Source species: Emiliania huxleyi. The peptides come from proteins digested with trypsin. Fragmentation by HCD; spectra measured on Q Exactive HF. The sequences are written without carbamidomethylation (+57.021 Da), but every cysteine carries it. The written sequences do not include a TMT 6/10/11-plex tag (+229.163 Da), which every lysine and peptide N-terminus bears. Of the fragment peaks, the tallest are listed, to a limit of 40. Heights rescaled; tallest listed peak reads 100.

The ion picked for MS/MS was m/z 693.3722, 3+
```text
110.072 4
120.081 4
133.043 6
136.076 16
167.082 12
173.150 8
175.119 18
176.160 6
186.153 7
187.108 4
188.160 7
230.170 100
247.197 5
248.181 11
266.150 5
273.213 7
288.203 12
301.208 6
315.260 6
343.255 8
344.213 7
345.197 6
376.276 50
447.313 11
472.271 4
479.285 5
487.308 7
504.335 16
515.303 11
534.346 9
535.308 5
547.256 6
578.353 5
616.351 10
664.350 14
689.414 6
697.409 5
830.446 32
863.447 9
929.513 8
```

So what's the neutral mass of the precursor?
(m/z − 1.00728) × 3 = 2077.095 Da.

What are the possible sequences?
IGDTVDVVCNSGQQK - very high, 99%

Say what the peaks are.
[(376.276, "y1"), (504.335, "y2"), (689.414, "y4"), (343.255, "b1"), (515.303, "b3"), (616.351, "b4"), (830.446, "b6"), (929.513, "b7"), (697.409, "b5-H2O"), (315.260, "a1"), (487.308, "a3"), (133.043, "imm C(cam)"), (230.170, "cleaved tag")]

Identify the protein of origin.
60S ribosomal protein L21 (EMIHUDRAFT_436239, R1DTA2), residues 42 to 56.

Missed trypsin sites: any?
Missed sites: 0.

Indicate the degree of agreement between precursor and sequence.
Theory gives m/z 693.3699; the error is then +3.3 ppm.

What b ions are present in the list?
b1, b3, b4, b6 and b7.